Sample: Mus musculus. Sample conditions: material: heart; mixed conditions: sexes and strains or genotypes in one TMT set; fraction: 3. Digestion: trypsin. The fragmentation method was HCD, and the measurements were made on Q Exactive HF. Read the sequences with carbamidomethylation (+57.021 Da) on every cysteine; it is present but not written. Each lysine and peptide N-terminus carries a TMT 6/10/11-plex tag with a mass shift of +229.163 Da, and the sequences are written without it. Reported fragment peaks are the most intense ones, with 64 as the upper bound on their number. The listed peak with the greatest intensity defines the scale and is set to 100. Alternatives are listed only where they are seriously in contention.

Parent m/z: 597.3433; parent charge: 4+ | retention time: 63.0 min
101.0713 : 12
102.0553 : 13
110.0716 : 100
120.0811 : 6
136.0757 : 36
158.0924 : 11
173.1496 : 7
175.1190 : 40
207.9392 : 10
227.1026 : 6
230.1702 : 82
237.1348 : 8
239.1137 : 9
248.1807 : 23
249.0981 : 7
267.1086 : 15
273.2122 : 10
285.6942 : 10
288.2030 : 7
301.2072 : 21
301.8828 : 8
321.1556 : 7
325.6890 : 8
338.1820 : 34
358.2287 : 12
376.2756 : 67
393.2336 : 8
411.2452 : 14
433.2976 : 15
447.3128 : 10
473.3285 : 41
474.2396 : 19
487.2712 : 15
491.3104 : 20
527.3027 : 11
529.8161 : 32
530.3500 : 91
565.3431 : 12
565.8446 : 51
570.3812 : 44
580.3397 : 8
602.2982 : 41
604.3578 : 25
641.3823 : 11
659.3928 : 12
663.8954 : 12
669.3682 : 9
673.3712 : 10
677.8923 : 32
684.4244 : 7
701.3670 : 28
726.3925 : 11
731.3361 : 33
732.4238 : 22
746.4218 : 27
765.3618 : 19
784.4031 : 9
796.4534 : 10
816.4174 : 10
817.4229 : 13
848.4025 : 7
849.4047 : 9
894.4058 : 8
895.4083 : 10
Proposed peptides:
  APEPKPEFHVHEPGK, 0.99
Molecular formula: C102[13C]12H175N24[15N]3O28
Theoretical neutral mass: 2385.3414 Da
Error: +1.1 ppm
Cleavages seen: 11 of 14
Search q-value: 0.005
Species: Mus musculus
Precursor neutral mass: 2385.344 Da
Ions assigned: 102.0553 = imm(E), 110.0716 = imm(H), 120.0811 = imm(F), 230.1702 = intact tag, 273.2122 = a1, 301.2072 = b1, 376.2756 = y1, 433.2976 = y2, 491.3104 = b5^2, 527.3027 = b3, 530.3500 = y3, 604.3578 = b7^2, 641.3823 = y4-H2O, 659.3928 = y4, 677.8923 = b8^2, 746.4218 = b9^2, 796.4534 = y5
Another precursor seems to contribute: EDQVM(+15.99)QQNPPK (3+), giving 473.3285 = y2, 474.2396 = b2, 570.3812 = y3, 602.2982 = b3, 684.4244 = y4, 701.3670 = b4, 848.4025 = b5